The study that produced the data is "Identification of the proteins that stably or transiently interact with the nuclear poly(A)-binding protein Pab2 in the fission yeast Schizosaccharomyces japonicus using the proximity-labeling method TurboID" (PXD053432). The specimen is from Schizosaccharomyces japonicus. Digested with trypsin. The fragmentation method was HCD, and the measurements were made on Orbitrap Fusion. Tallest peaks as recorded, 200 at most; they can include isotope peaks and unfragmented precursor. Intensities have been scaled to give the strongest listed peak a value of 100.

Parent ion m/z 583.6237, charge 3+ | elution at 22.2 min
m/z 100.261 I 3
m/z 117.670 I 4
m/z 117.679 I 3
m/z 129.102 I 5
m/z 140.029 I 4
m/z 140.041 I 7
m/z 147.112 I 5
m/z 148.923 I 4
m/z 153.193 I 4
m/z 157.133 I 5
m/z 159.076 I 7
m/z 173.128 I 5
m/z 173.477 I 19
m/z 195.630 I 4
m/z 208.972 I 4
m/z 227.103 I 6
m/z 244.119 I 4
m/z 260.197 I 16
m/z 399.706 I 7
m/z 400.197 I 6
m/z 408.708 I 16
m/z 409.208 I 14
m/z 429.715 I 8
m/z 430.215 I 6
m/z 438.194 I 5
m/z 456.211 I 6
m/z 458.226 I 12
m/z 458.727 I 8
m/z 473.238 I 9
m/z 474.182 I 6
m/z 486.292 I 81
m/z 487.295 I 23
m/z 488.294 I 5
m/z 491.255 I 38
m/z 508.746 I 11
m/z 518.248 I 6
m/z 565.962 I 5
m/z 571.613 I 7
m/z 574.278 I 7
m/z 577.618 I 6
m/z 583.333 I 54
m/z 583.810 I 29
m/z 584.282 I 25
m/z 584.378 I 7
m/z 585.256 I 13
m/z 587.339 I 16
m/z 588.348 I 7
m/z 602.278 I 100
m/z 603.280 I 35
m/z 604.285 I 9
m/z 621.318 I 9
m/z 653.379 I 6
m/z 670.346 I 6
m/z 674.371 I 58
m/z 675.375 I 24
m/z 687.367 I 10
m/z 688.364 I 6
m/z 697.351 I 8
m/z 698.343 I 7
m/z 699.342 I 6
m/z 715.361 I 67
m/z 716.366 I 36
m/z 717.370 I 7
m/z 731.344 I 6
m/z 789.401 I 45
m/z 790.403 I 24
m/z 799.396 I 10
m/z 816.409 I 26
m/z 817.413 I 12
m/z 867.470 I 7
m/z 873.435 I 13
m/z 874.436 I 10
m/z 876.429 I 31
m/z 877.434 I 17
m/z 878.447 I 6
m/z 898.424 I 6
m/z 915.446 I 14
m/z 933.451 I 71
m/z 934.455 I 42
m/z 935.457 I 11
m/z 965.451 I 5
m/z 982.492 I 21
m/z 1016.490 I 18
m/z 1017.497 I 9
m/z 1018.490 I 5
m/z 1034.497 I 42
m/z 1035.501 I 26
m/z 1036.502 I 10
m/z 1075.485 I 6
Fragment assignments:
ion	m/z
y1-H2O	129.102
y1	147.112
int(TG)	159.076
int(PE)	227.103
y2	260.197
b7-H2O(2+)	399.706
b7-NH3(2+)	400.197
b7(2+)	408.708
b7(2+) M+1	409.208
y8-H2O(2+)	429.715
y8-H2O(2+) M+1	430.215
b4-NH3	456.211
y9-H2O(2+)	458.226
y9-H2O(2+) M+1	458.727
b4	473.238
int(SEQE)	474.182
y4	486.292
y4 M+1	487.295
y4 M+2	488.294
y10-H2O(2+)	508.746
a5	574.278
precursor-H2O(3+)	577.618
b5-NH3	585.256
y5	587.339
y5 M+1	588.348
b5	602.278
b5 M+1	603.280
b5 M+2	604.285
y6	674.371
y6 M+1	675.375
a6	687.367
a6 M+1	688.364
b6-H2O	697.351
b6	715.361
b6 M+1	716.366
b6 M+2	717.370
y7	789.401
y7 M+1	790.403
b7	816.409
b7 M+1	817.413
b8	873.435
b8 M+1	874.436
y8	876.429
y8 M+1	877.434
y9-H2O	915.446
y9	933.451
y9 M+1	934.455
y9 M+2	935.457
y10-H2O	1016.490
y10-H2O M+1	1017.497
y10	1034.497
y10 M+1	1035.501
y10 M+2	1036.502
b10	1075.485
Top candidate: KSEQEITGSDSTPELK
Certainty: near certain
Not ruled out: none close
Formula: C72H121N19O31
Monoisotopic mass: 1747.8476 Da
Precursor error: +1.0 ppm
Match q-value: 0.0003
Measured neutral mass: 1747.849 Da
Order taken from the database: K1-Q4, P13-E14